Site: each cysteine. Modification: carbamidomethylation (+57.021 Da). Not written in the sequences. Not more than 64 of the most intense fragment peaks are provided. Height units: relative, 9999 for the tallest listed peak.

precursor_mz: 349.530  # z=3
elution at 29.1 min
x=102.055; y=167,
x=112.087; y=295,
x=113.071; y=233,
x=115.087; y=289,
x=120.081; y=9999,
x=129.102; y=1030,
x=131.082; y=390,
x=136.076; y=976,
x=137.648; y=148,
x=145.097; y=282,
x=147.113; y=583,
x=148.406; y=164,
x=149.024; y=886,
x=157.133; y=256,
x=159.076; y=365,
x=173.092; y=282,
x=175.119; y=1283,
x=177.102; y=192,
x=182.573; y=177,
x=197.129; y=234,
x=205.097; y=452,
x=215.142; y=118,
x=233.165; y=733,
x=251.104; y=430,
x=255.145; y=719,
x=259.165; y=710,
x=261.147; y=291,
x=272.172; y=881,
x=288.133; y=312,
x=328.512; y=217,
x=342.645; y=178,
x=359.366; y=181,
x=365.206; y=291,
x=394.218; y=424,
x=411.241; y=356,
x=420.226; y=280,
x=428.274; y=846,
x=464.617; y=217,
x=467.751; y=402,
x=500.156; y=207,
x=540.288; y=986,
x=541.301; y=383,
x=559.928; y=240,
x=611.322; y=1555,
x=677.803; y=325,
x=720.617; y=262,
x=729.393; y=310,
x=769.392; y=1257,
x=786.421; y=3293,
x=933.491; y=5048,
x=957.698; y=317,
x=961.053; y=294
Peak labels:
- imm F, 120.08
- y8, 933.49
- y7, 786.42
- y5-NH3, 611.32
- y1, 175.12
- y7-NH3, 769.39
- y4-NH3, 540.29
- y2, 272.17
- y3, 428.27
- a2, 233.17
- y2-NH3, 255.15
- FG internal, 205.10
- GT-CO internal, 131.08
- GT internal, 159.08
- imm R-NH3, 112.09
- y6 2+, 365.21
- TA internal, 173.09
- TA-CO internal, 145.10
- FG-CO internal, 177.10
- imm E, 102.06
Best hit: IFGTAERPR
Probability: 0.99
Elemental formula: C46H75N15O13; Calculated monoisotopic mass: 1045.5669 Da; Intensity explained: 72%; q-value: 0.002; Measured neutral mass: 1045.568 Da; Residues the ladder does not order: T4-E6

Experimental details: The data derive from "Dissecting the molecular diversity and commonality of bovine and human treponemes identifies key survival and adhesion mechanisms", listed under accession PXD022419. The sample: organism: Treponema pedis; material: cell pellet. Proteins were subjected to digestion with trypsin. MS instrument: Q Exactive.